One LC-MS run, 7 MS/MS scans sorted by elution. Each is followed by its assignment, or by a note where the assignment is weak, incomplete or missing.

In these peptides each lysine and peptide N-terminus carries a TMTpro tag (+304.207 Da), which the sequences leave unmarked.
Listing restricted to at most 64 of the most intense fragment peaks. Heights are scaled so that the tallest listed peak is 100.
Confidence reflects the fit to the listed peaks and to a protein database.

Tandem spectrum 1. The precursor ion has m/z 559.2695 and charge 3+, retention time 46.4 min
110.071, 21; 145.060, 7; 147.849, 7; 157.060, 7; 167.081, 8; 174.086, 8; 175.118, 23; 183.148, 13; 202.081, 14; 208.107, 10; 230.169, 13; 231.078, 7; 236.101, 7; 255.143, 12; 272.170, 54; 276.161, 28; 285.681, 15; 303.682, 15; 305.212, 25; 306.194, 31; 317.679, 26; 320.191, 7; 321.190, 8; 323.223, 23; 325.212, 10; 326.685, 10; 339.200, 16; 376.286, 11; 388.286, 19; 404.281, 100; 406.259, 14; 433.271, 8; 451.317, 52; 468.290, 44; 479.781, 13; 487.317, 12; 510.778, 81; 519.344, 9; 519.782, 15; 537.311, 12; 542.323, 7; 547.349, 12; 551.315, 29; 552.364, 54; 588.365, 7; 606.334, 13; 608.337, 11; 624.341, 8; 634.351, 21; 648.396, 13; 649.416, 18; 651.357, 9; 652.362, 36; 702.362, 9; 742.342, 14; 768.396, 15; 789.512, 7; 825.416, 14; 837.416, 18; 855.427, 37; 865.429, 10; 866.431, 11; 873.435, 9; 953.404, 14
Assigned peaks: 404.281 b1; 272.170 y2; 468.290 y4; 855.427 y9-H3PO4; 652.362 b3; 551.315 b2; 305.212 whole tag; 175.118 y1; 634.351 b3-H2O; 768.396 y8-H3PO4; 953.404 y9; 255.143 y2-NH3; 487.317 b2-CH4SO; 537.311 y5-H3PO4; 376.286 a1; 624.341 y6-H3PO4; 588.365 b3-CH4SO
Peptide candidates:
1. VM[+15.9949]TASGSSS[+79.9663]PVPR [90%]
2. VM[+15.9949]TASGSS[+79.9663]SPVPR [5%]
Elemental formula: C60[13C]7H116N17[15N]2O26PS; Cleavages seen: 7 of 12

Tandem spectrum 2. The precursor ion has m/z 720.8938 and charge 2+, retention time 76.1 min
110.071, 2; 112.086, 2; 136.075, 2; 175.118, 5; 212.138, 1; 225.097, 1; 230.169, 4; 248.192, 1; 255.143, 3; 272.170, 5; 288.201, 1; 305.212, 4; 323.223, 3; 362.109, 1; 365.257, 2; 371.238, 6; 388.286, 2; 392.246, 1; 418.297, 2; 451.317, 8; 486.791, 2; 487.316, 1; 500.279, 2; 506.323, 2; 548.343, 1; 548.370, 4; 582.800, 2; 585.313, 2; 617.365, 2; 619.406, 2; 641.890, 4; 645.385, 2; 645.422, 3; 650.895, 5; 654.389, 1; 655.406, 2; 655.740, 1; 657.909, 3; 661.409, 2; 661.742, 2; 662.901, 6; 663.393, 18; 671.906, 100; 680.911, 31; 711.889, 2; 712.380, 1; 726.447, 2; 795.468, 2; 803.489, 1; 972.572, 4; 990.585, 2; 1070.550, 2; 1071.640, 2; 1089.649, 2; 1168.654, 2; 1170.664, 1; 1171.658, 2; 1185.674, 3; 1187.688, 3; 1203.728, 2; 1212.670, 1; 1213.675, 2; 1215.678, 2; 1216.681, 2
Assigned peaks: 671.906 parent-H3PO4^2+; 371.238 y3; 272.170 y2; 175.118 y1; 972.572 b6-H3PO4; 305.212 whole tag; 255.143 y2-NH3; 1070.550 b6; 795.468 y7-H3PO4; 726.447 y6; 1071.640 b7-H3PO4; 486.791 b6-H3PO4^2+; 617.365 b3-H3PO4; 112.086 imm R-NH3; 585.313 b7^2+; 711.889 parent-H2O^2+; 500.279 y4; 712.380 parent-NH3^2+; 548.343 b2; 392.246 b1
Peptide candidates:
1. SRS[+79.9663]LLEVPR [99%]
Elemental formula: C53[13C]7H107N16[15N]2O20P; Cleavages seen: 7 of 8

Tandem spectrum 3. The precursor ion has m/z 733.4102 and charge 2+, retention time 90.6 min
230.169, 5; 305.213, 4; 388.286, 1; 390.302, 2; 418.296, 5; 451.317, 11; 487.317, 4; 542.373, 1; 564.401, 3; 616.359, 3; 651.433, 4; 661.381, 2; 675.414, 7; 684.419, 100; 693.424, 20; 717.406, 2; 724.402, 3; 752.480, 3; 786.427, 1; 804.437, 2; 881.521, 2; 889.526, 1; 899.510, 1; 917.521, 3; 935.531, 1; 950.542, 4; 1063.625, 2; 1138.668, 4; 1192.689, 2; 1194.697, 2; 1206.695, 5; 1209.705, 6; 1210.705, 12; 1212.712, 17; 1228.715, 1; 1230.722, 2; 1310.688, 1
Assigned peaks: 684.419 parent-H3PO4^2+; 451.317 y1; 418.296 b1; 487.317 b2-H3PO4; 950.542 y6-H3PO4; 651.433 y3; 305.213 whole tag; 917.521 b6-H3PO4; 752.480 y4; 616.359 b3-H3PO4; 564.401 y2; 724.402 parent-H2O^2+; 804.437 b5-H3PO4; 881.521 y5; 390.302 a1; 717.406 b4-H3PO4
Peptide candidates:
1. LS[+79.9663]ETSIK [99%]
Elemental formula: C49[13C]14H111N10[15N]4O22P; Cleavages seen: 6 of 6

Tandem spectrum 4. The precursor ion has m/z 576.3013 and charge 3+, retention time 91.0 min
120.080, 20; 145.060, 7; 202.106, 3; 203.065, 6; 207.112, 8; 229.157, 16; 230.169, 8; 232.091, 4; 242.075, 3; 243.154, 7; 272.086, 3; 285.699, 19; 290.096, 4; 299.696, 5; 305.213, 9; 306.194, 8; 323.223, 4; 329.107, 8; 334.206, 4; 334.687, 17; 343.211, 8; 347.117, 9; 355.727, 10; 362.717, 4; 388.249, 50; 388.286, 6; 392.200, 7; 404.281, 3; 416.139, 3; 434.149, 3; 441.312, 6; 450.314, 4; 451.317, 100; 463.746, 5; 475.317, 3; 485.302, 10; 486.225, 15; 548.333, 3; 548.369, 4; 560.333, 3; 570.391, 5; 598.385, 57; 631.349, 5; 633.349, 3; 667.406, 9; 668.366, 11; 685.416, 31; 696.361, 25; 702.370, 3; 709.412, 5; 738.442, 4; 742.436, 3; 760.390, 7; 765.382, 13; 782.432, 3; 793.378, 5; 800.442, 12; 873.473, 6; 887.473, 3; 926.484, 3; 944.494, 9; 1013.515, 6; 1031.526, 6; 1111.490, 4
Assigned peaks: 451.317 y1; 598.385 y2; 685.416 y3; 696.361 b3; 120.080 imm F; 486.225 b1; 765.382 b4-H2O; 800.442 y4; 668.366 a3; 485.302 b2-H3PO4; 347.117 int. SGSD; 944.494 y6; 305.213 whole tag; 667.406 y3-H2O; 343.211 y3^2+; 145.060 int. SG; 203.065 int. SD; 1031.526 y7; 1013.515 y7-H2O; 299.696 y2^2+; 463.746 y6-H2O^2+; 1111.490 b8-H2O; 232.091 int. SGS; 290.096 int. SDS; 334.206 y3-H2O^2+; 272.086 int. SDS-H2O; 742.436 b5-H3PO4; 782.432 y4-H2O; 887.473 y5; 926.484 y6-H2O
Peptide candidates:
1. T[+79.9663]PLSGSDSFK [99%]
Elemental formula: C61[13C]14H122N13[15N]4O26P; Cleavages seen: 8 of 9

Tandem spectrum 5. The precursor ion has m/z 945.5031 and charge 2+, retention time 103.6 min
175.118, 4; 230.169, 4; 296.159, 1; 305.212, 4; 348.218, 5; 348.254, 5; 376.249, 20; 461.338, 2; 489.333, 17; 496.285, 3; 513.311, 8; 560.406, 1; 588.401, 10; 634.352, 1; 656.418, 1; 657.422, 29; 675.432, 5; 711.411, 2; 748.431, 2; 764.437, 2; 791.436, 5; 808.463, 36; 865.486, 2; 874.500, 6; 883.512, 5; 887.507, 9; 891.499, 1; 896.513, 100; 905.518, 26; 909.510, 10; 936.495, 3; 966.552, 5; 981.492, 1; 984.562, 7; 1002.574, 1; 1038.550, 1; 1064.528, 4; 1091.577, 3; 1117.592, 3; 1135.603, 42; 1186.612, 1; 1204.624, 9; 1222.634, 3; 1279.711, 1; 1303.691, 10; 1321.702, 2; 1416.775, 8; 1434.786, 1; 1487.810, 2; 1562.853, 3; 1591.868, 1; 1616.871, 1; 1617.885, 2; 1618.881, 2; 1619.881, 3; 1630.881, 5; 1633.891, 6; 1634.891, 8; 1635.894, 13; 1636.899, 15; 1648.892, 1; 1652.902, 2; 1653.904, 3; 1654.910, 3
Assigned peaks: 896.513 parent-H3PO4^2+; 1135.603 y11; 808.463 y8; 657.422 b4-H3PO4; 376.249 b1; 489.333 b2; 909.510 y9; 588.401 b3; 1303.691 y13-H3PO4; 1204.624 y12-H3PO4; 1416.775 y14-H3PO4; 513.311 y5; 984.562 b7-H3PO4; 883.512 b6-H3PO4; 791.436 y8-NH3; 348.254 a1; 175.118 y1; 1064.528 b7-H2O; 305.212 whole tag; 936.495 parent-H2O^2+; 1117.592 y11-H2O; 496.285 y5-NH3; 461.338 a2; 711.411 y7; 1038.550 y10; 560.406 a3; 891.499 y9-H2O; 1279.711 b10-H3PO4; 981.492 b6; 296.159 int. TPP
Peptide candidates:
1. ALVS[+79.9663]PETPPTPGALR [99%]
Elemental formula: C75[13C]7H138N19[15N]2O27P; Cleavages seen: 10 of 14

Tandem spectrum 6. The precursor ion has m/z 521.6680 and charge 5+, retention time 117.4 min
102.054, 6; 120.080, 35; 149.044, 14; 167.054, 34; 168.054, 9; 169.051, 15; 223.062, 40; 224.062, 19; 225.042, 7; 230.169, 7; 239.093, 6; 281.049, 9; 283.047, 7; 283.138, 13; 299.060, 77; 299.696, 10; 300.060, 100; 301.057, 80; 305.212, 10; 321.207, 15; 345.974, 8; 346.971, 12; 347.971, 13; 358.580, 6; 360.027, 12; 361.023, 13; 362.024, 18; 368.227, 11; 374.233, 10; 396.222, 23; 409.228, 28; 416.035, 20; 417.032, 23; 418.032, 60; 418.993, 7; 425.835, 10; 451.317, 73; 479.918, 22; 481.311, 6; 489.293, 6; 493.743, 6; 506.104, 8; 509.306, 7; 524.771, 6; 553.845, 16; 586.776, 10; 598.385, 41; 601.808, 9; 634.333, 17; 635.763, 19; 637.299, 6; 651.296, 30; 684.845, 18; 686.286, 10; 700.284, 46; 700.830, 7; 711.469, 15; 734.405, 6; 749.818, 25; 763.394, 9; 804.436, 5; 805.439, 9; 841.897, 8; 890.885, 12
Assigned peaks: 451.317 y1; 700.284 b9^2+; 598.385 y2; 120.080 imm F; 651.296 b9-H3PO4^2+; 749.818 b10^2+; 396.222 int. PAGGI; 635.763 b8^2+; 553.845 y8^2+; 711.469 y3; 283.138 int. PAGG; 890.885 b14^2+; 305.212 whole tag; 299.696 y2^2+; 586.776 b8-H3PO4^2+; 841.897 b14-H3PO4^2+; 700.830 b10-H3PO4^2+; 509.306 int. PAGGIL; 493.743 b6-H3PO4^2+; 102.054 imm E
Peptide candidates:
1. S[+79.9663]PDREDGEEVPAGGILFK [85%]
2. something unlisted [15%]
Elemental formula: C99[13C]14H181N24[15N]4O39P; Cleavages seen: 7 of 17

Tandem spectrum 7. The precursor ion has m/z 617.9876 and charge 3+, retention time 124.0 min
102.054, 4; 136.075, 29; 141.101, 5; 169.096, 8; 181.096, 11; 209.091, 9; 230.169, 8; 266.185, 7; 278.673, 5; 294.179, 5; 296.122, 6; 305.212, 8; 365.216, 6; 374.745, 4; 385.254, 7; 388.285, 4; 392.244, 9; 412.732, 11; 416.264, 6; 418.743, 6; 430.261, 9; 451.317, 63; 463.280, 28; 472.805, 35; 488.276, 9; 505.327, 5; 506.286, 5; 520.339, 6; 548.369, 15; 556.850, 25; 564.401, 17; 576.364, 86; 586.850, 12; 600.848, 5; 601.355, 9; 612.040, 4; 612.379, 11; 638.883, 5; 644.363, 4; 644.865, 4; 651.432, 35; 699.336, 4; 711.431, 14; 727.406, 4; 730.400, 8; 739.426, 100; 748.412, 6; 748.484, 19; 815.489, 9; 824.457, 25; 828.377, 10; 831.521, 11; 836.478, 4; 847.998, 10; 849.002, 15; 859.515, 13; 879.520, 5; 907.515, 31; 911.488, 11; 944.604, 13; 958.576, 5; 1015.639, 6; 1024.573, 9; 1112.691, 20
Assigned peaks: no ion series assigned
Peptide candidates: none found

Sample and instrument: Conditions of this sample: fraction: 7. Cleaved with trypsin. Fragmentation by HCD.